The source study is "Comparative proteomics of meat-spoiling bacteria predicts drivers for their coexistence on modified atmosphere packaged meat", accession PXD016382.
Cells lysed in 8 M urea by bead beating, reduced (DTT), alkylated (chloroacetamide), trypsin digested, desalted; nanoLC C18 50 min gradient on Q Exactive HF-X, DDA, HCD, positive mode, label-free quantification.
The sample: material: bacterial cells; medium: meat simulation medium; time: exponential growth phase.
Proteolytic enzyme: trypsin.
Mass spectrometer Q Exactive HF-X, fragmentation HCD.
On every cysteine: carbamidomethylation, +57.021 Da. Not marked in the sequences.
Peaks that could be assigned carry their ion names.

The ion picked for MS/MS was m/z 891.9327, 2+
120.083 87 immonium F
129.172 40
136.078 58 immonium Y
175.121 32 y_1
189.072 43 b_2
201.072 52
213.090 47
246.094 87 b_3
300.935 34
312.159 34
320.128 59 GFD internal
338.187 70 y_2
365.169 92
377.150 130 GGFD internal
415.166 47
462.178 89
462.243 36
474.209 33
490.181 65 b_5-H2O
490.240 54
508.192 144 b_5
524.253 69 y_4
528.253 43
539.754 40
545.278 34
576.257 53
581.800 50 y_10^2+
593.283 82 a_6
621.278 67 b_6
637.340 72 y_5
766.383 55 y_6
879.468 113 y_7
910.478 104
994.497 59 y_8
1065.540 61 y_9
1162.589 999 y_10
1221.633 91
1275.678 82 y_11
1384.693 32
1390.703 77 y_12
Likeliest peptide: MGGFDLPADLELGEYR, confident
Formula: C79H119N19O26S
Monoisotopic mass: 1781.8294 Da
Cleavages seen: 13 of 15
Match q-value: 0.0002
Protein: Pseudouridine synthase (BTBSAS_80008, A0A1D2L4C4)
Location: 210-225
Species: Brochothrix thermosphacta
Precursor neutral mass: 1781.851 Da
Stretches of unproven order: M1-G2, G13-E14